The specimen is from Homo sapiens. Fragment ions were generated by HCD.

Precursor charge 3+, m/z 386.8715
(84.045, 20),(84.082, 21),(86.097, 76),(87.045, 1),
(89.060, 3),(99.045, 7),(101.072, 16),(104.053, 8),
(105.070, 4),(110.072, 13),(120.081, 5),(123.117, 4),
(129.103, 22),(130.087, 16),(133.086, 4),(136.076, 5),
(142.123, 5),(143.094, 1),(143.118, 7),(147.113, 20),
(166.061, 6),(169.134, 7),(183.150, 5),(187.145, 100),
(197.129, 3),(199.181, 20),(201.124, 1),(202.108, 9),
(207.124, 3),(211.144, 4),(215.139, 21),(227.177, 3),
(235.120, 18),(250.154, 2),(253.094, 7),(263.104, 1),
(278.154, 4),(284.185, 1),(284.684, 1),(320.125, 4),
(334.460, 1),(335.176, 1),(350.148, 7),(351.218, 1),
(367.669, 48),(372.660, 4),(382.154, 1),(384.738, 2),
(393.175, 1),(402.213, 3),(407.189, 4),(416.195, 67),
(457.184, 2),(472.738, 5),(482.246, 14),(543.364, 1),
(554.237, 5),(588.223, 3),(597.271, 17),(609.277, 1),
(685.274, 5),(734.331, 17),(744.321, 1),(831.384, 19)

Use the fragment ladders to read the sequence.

At charge 3+, a precursor m/z of 386.8715 gives a neutral mass of 1157.593 Da.

y ladder, starting at 19.018 for water plus a proton, read from the C-terminus:
y1 147.113: +128.095 = K
y2 278.154: +131.041 = M
y3 335.176: +57.022 = G
y4 482.246: +147.070 = F
y5 597.271: +115.025 = D
y6 734.331: +137.060 = H
y7 831.384: +97.053 = P
Remaining mass between the last y ion and MH+: 327.22 = a stretch of undetermined residues

That gives {327.22}PHDFGMK; these steps do not settle the rest.

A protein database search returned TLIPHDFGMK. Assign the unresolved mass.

327.22 Da is TLI, whose residues add up to 327.216.
The peptide's calculated mass is 1157.590 Da.

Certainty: 0.99
Peak labels: y1 at 147.11, y2 at 278.15, y3 at 335.18, y4 at 482.25, y5 at 597.27, y6 at 734.33, y6++ at 367.67, y7 at 831.38, y7++ at 416.20, y8++ at 472.74, b2 at 215.14, y1-H2O at 129.10, y1-NH3 at 130.09, y7-H2O++ at 407.19, b2-H2O at 197.13, a2 at 187.15, internal IP-CO at 183.15, internal LI-CO at 199.18, internal PH-CO at 207.12, internal IP at 211.14, internal LI at 227.18, internal PH at 235.12, internal HD at 253.09, internal DF at 263.10, internal DFG at 320.13, internal PHD at 350.15, internal HDFG at 457.18, internal PHDFG at 554.24, internal PHDFGM at 685.27, imm. K-NH3 at 84.08, imm. L/I at 86.10, imm. M at 104.05, imm. H at 110.07, imm. F at 120.08